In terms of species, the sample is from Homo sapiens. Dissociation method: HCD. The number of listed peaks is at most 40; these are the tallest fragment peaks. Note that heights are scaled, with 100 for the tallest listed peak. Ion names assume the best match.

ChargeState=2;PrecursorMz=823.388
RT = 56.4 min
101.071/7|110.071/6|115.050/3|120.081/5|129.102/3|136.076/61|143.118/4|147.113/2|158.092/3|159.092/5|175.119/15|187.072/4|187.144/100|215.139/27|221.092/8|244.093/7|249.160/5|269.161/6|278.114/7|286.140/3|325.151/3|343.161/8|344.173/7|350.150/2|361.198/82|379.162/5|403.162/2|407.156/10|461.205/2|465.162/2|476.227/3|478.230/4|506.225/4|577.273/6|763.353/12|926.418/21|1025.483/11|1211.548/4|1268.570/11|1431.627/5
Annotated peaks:
y1 175.119
y2 361.198
y3 476.227
y4 577.273
y5 763.353
y6 926.418
y7 1025.483
y9 1211.548
y10 1268.570
y11 1431.627
b2 215.139
y1-NH3 158.092
y2-NH3 344.173
a2 187.144
int. GG 115.050
int. GE 187.072
int. YG 221.092
int. GGE 244.093
int. YGG 278.114
int. GEV 286.140
int. GGEV 343.161
int. YW 350.150
int. WTD 403.162
int. YGGE 407.156
Y immonium 136.076
W immonium 159.092
Candidates:
1. TLYGGEVYWTDWR - 99%
PTMs: none
Molecular formula: C78H104N18O22
Share of listed intensity explained: 88%
Backbone bonds with an ion: 10 of 12
Source protein: Prolow-density lipoprotein receptor-related protein 1 (LRP1, Q07954)
Residues: 1485-1497
Observed mass: 1644.761 Da
Order not shown by the fragments: T1-L2, G5-E6